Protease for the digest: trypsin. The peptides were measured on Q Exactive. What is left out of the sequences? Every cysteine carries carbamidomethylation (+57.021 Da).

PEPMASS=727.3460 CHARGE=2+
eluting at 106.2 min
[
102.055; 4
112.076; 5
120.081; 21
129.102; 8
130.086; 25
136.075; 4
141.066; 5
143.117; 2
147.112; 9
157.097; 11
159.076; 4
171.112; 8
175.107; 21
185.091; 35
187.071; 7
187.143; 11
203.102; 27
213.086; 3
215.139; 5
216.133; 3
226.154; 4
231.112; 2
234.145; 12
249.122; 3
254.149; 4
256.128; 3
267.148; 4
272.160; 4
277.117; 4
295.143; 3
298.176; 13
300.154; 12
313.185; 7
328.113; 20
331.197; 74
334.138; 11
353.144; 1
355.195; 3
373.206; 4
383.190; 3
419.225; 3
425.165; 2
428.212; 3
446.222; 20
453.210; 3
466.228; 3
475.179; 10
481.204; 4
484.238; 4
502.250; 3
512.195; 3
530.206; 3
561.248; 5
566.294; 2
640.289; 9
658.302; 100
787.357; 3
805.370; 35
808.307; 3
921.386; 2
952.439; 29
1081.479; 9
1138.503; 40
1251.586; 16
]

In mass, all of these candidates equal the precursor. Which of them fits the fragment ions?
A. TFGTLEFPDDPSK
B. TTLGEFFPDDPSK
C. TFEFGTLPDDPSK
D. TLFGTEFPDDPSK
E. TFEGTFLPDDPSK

It is B, TTLGEFFPDDPSK. How many b and y ions match? 8 for A, 14 for B, 7 for C, 9 for D and 7 for E.

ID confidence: 0.99
What each peak is:
y1 +K: 147.112
y2 +S: 234.145
y3 +P: 331.197
y4 +D: 446.222
y5 +D: 561.248
y6 +P: 658.302
y7 +F: 805.370
y8 +F: 952.439
y9 +E: 1081.479
y10 +G: 1138.503
y11 +L: 1251.586
b2 +TT: 203.102
b4 +LG: 373.206
b5 +E: 502.250
y1-18: 129.102
y1-17: 130.086
y2-18: 216.133
y3-18: 313.185
y4-18: 428.212
y6-18: 640.289
y7-18: 787.357
b2-18: 185.091
b3-18: 298.176
b4-18: 355.195
b5-18: 484.238
a2: 175.107
int(LG-28): 143.117
int(GE-28): 159.076
int(LG): 171.112
int(GE): 187.071
int(TL-28): 187.143
int(PD): 213.086
int(TL): 215.139
int(EF-28): 249.122
int(TLG-18): 254.149
int(FF-28): 267.148
int(TLG): 272.160
int(EF): 277.117
int(FF): 295.143
int(LGE): 300.154
int(PDD): 328.113
int(GEF): 334.138
int(PDDP): 425.165
int(FPDD): 475.179
int(GEFF): 481.204
int(PDDPS): 512.195
E immonium: 102.055
F immonium: 120.081